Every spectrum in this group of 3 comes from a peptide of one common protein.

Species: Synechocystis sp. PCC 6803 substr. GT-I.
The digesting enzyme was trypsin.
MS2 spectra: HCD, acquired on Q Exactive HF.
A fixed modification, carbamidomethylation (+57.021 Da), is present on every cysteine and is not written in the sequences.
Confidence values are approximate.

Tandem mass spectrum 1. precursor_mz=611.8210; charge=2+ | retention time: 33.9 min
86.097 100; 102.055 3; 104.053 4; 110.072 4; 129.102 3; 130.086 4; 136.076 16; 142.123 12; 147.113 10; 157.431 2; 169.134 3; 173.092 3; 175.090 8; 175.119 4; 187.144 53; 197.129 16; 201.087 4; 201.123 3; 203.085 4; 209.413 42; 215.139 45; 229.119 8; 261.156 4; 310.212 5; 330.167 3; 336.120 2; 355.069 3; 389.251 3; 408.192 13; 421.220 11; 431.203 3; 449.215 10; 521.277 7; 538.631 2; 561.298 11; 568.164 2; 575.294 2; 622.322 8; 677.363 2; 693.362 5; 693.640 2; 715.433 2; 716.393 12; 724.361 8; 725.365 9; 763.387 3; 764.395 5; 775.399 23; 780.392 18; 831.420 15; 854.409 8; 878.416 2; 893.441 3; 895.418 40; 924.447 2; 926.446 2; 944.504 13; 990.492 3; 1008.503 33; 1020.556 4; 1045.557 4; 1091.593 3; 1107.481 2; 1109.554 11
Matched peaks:
147.113	y1
261.156	y2
408.192	y3
521.277	y4
622.322	y5
693.362	y6
780.392	y7
895.418	y8
1008.503	y9
1109.554	y10
215.139	b2
129.102	y1-H2O
130.086	y1-NH3
716.393	y7-CH4SO
831.420	y8-CH4SO
944.504	y9-CH4SO
990.492	y9-H2O
1045.557	y10-CH4SO
197.129	b2-H2O
310.212	b3-H2O
187.144	a2
173.092	int AT
201.123	int ID-CO
229.119	int ID
330.167	int TID
86.097	imm. L/I
104.053	imm. M
Candidate: ITIDSATLM[+15.9949]NK (0.99)

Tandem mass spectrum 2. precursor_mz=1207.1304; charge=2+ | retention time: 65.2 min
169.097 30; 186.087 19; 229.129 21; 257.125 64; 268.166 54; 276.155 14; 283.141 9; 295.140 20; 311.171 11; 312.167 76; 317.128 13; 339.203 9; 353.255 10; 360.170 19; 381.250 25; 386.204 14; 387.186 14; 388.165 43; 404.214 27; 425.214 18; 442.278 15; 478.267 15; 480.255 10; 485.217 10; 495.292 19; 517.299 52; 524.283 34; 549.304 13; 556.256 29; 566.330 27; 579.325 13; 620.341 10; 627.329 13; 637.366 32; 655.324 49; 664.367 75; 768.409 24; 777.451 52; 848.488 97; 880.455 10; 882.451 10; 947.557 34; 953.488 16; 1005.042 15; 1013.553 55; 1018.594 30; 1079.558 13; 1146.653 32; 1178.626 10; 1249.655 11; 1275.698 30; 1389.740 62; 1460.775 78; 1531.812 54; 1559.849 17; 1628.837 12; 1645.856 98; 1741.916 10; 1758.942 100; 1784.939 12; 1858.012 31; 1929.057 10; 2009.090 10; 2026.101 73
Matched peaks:
276.155	y2
404.214	y3
517.299	y4
664.367	y5
777.451	y6
848.488	y7
947.557	y8
1018.594	y9
1146.653	y10
1275.698	y11
1389.740	y12
1460.775	y13
1531.812	y14
1645.856	y15
1758.942	y16
1858.012	y17
1929.057	y18
2026.101	y19
1013.553	y19²⁺
186.087	b3
257.125	b4
388.165	b5
485.217	b6
556.256	b7
655.324	b8
768.409	b9
882.451	b10
953.488	b11
386.204	y3-H2O
387.186	y3-NH3
1628.837	y15-NH3
1741.916	y16-NH3
2009.090	y19-NH3
1005.042	y19-NH3²⁺
229.129	a4
360.170	a5
627.329	a8
169.097	int PA
268.166	int PAV
317.128	int GGAM
381.250	int PAVL
495.292	int PAVLN
566.330	int PAVLNA
Candidate: AGGAMPAVLNAANEQAVALFLQEK (0.99)

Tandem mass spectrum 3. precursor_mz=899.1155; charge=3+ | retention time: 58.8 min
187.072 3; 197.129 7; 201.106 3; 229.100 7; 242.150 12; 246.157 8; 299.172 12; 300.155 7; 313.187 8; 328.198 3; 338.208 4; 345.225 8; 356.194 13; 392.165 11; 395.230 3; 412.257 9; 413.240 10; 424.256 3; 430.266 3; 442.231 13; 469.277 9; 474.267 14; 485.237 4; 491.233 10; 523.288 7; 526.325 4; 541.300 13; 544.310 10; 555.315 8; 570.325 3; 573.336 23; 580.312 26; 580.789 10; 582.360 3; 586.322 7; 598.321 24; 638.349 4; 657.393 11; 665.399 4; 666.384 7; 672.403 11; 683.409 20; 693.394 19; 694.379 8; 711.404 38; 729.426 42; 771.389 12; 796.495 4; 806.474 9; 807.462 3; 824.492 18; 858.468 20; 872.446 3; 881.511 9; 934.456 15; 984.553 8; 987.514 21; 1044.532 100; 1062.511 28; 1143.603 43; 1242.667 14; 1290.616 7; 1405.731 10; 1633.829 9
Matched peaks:
246.157	y2
345.225	y3
474.267	y4
573.336	y5
672.403	y6
729.426	y7
858.468	y8
987.514	y9
1044.532	y10
1143.603	y11
1242.667	y12
1405.731	y13
1633.829	y15
242.150	b3
313.187	b4
442.231	b5
555.315	b6
771.389	b8
934.456	b9
1062.511	b10
1290.616	b12
328.198	y3-NH3
872.446	y16-H2O²⁺
638.349	b7-H2O
187.072	int GE
201.106	int PM-CO
229.100	int PM
300.155	int VAE
392.165	int PMY
413.240	int VAEL
491.233	int PMYV
Candidate: AAVAELTDYQPMYVVGEEGVVEVAR (0.99)

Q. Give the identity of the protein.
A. 1-deoxy-D-xylulose 5-phosphate reductoisomerase (dxr, Q55663).

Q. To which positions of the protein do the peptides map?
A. AAVAELTDYQPMYVVGEEGVVEVAR (68-92), ITIDSATLMNK (210-220), AGGAMPAVLNAANEQAVALFLQEK (319-342).

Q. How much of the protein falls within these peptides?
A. They account for 60 of the protein's 394 residues (15%).